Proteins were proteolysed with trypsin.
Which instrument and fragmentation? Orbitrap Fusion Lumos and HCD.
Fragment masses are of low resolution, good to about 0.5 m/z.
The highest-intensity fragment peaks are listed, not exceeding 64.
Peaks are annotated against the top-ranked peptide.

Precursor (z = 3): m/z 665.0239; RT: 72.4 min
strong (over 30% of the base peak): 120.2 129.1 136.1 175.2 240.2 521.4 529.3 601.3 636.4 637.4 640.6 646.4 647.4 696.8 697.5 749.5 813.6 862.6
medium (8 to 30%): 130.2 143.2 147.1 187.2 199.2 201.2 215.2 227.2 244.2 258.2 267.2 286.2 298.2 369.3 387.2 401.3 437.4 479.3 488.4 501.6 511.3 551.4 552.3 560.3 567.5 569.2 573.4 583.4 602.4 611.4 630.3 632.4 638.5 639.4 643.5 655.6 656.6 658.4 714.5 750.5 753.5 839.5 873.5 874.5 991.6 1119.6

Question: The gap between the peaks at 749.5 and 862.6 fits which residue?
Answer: Gap 113.1: leucine or isoleucine (L/I), residue mass 113.1.

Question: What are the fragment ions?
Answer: 120.2: immonium F; 175.2: y1+; 240.2: b2+; 286.2: y2-NH3+; 369.3: b3-H2O+; 387.2: b3+; 488.4: b4+; 521.4: y4+; 560.3: y9++; 573.4: a5+; 583.4: b5-H2O+; 601.3: b5+; 636.4: y5+; 640.6: y10++; 696.8: y11++; 714.5: b6+; 749.5: y6+; 750.5: y6+ isotope; 753.5: y12++; 862.6: y7+; 991.6: y8+; 1119.6: y9+

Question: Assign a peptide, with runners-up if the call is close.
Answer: (pyro)-QKFTILC(cam)QELLDAFKR
Confidence: high, 99%
Other candidates: -

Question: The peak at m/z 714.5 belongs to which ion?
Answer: m/z 714.5 is assigned as b6+, that is, the first 6 residues (QKFTIL), charge 1+.

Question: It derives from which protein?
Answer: GH18 domain-containing protein (A0A913XU02), residues 154 to 169.